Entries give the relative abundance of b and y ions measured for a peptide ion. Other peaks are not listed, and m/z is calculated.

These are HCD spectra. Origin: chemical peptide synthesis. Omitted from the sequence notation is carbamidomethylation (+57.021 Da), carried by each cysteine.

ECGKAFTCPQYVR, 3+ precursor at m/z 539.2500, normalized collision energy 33
662.362 (100) [y5]
331.685 (32) [y5 2+]
437.251 (24) [y3]
565.309 (18) [y4]
175.119 (10) [y1]
822.393 (7) [y6]
274.187 (6) [y2]
923.440 (4) [y7]
663.835 (4) [y11 2+]
411.700 (3) [y6 2+]
290.081 (3) [b2]
1141.546 (3) [y9]
1070.509 (2) [y8]
693.302 (2) [b6]
794.350 (2) [b7]
743.850 (2) [y12 2+]
546.234 (1) [b5]
954.381 (1) [b8]
635.324 (1) [y10 2+]
475.197 (1) [b4]
347.102 (1) [b3]
397.679 (1) [b7 2+]
477.694 (1) [b8 2+]

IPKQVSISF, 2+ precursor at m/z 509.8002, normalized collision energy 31
253.118 (100) [y2]
166.086 (82) [y1]
653.398 (56) [b6]
905.509 (31) [y8]
766.482 (30) [b7]
453.258 (22) [y8 2+]
853.514 (12) [b8]
566.366 (11) [b5]
808.456 (11) [y7]
467.298 (7) [b4]
211.144 (5) [b2]
339.239 (5) [b3]
327.203 (3) [b6 2+]
383.745 (2) [b7 2+]
427.261 (2) [b8 2+]

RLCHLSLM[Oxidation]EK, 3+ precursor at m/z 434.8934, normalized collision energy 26
567.282 (100) [b4]
623.307 (87) [y5]
284.145 (58) [b4 2+]
340.687 (26) [b5 2+]
736.391 (25) [y6]
384.203 (24) [b6 2+]
430.223 (23) [b3]
514.262 (15) [b8 2+]
536.275 (14) [y4]
147.113 (13) [y1]
440.745 (10) [b7 2+]
578.784 (8) [b9 2+]
423.191 (7) [y3]
368.699 (6) [y6 2+]
276.155 (4) [y2]
437.229 (4) [y7 2+]
680.366 (4) [b5]
880.482 (3) [b7]
767.398 (3) [b6]